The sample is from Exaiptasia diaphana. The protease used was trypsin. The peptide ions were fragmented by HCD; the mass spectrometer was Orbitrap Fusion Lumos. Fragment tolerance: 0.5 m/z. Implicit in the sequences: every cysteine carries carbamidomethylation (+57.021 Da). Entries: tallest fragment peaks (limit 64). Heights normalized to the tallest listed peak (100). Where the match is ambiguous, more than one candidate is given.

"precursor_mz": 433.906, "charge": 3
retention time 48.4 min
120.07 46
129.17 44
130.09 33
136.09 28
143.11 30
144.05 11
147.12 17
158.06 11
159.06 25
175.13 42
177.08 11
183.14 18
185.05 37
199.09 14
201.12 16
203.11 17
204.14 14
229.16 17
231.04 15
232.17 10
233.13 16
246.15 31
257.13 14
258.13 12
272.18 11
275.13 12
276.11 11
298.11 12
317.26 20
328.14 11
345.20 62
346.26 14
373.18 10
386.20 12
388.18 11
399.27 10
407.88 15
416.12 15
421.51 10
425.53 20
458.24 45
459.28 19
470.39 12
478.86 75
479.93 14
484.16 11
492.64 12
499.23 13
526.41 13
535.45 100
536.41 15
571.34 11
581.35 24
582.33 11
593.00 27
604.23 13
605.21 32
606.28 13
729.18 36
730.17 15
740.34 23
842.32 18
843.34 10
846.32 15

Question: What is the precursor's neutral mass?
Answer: The expression (m/z − 1.00728) × 3 evaluates to 1298.696 Da.

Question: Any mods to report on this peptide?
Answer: No modifications to list.

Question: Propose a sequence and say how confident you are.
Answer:
#1 DDINRDLLVAR - 99%

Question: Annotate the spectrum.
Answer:
- y1-NH3, 158.06
- y1, 175.13
- b2, 231.04
- y2, 246.15
- y3-NH3, 328.14
- y3, 345.20
- y4, 458.24
- y4 isotope, 459.28
- y8^2, 478.86
- y9^2, 535.45
- y5, 571.34
- y10^2, 593.00
- b6, 729.18
- b6 isotope, 730.17
- b7, 842.32
- b7 isotope, 843.34

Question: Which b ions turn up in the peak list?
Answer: b2, b6 and b7.

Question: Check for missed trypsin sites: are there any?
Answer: Total missed: 1 (after R5).